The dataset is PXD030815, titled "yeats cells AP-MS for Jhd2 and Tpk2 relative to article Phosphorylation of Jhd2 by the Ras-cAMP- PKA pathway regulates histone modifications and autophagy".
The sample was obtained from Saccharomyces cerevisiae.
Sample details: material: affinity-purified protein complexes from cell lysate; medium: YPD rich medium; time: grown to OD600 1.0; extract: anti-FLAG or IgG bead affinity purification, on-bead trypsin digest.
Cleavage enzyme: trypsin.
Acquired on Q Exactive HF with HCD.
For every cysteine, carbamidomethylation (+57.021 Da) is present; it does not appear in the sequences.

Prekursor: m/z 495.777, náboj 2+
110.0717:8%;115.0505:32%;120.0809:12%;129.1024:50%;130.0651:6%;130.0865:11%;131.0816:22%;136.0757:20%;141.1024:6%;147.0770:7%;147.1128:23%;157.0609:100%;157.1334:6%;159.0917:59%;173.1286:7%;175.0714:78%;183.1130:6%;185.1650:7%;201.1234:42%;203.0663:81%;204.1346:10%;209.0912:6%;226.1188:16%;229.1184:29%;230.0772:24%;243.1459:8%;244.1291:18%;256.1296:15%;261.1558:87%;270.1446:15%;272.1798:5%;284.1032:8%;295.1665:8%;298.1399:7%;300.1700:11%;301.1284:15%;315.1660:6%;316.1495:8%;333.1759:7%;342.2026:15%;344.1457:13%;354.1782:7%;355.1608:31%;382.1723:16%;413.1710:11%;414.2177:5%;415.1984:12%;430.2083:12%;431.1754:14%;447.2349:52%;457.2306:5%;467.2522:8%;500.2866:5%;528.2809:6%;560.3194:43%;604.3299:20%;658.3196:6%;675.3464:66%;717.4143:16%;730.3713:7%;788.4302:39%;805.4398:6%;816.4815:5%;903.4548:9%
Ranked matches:
1. SSVLSALEGK [confident]
PTMs: none | Molecular formula: C42H75N11O16 | Calculated mass: 989.5393 Da | Intensity explained: 27% | Bond coverage: 6 of 9 | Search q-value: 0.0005 | From protein: Large ribosomal subunit protein P2A (RPP2A, P05319) | Protein's organism: Saccharomyces cerevisiae | Termini: one end was not made by the enzyme | Residues whose order the peaks leave open: S5-L7
Assignments: 129.1024 -> y1-H2O, 130.0865 -> y1-NH3, 147.0770 -> a2, 147.1128 -> y1, 157.0609 -> b2-H2O, 175.0714 -> b2, 204.1346 -> y2, 256.1296 -> b3-H2O, 315.1660 -> y3-H2O, 316.1495 -> y3-NH3, 333.1759 -> y3, 604.3299 -> y6, 717.4143 -> y7, 816.4815 -> y8